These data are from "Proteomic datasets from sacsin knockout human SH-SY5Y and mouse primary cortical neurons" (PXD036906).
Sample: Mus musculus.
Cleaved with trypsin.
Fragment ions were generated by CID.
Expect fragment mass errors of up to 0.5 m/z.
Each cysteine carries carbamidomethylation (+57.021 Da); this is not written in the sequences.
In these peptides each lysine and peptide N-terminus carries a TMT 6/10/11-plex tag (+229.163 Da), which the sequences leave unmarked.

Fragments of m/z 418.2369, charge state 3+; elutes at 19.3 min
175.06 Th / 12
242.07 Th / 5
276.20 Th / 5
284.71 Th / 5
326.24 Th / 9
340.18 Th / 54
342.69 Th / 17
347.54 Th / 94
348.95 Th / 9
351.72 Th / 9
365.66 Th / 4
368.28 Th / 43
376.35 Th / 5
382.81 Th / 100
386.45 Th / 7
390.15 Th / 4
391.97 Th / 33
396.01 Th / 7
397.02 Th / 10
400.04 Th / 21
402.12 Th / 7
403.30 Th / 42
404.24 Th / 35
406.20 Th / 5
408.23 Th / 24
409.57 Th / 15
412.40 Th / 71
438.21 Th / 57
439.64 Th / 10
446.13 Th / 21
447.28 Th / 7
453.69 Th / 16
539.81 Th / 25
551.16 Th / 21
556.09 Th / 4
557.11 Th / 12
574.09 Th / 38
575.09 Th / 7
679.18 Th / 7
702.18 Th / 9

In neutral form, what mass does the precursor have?
Applying (m/z − 1.00728) × 3 yields 1251.689 Da.

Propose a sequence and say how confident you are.
AHIQQVGDR
Match probability: 99%

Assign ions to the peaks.
175.06 is y1; 276.20 is b3++; 340.18 is b4++; 342.69 is y6-H2O++; 351.72 is y6++; 408.23 is y7++; 412.40 is prec-H2O+++; 438.21 is b2; 446.13 is y4; 447.28 is y4 M+1; 453.69 is b6++; 539.81 is b8++; 551.16 is b3; 574.09 is y5; 575.09 is y5 M+1; 679.18 is b4; 702.18 is y6

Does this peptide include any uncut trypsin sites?
None were missed.

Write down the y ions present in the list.
y1, y4, y5, y6 and y7.

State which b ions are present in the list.
b2, b3, b4, b6 and b8.